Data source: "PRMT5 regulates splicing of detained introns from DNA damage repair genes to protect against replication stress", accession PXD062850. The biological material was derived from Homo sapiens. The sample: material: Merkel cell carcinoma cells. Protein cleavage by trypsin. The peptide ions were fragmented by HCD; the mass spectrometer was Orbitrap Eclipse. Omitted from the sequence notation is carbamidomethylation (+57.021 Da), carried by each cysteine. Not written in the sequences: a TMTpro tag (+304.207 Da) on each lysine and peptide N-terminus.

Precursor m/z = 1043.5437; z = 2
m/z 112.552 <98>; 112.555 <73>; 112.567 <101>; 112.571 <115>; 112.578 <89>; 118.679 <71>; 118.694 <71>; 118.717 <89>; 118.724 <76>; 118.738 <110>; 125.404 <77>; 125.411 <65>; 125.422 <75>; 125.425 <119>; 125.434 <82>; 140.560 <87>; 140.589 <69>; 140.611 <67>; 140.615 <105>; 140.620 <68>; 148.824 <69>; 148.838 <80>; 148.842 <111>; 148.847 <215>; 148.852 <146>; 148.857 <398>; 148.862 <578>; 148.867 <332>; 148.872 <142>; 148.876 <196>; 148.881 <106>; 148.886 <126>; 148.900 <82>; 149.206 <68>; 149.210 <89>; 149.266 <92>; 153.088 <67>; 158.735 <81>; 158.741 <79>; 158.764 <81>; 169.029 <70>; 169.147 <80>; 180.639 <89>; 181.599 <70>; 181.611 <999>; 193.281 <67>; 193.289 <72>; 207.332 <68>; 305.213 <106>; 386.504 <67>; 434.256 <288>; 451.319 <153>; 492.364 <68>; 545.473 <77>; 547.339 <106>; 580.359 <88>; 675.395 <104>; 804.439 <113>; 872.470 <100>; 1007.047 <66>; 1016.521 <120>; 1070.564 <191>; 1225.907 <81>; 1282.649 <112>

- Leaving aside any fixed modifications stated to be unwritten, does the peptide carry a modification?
  None.

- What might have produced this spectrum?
  #1 EIQEPDPTYEEK (prob. 99%)

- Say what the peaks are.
  434.256 [b1]; 1070.564 [y6]; 451.319 [y1]; 1016.521 [b6]; 804.439 [b4]; 1282.649 [y8]; 305.213 [tag ion]; 547.339 [b2]; 675.395 [b3]; 872.470 [y4]; 580.359 [y2]

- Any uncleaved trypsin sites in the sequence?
  No, none.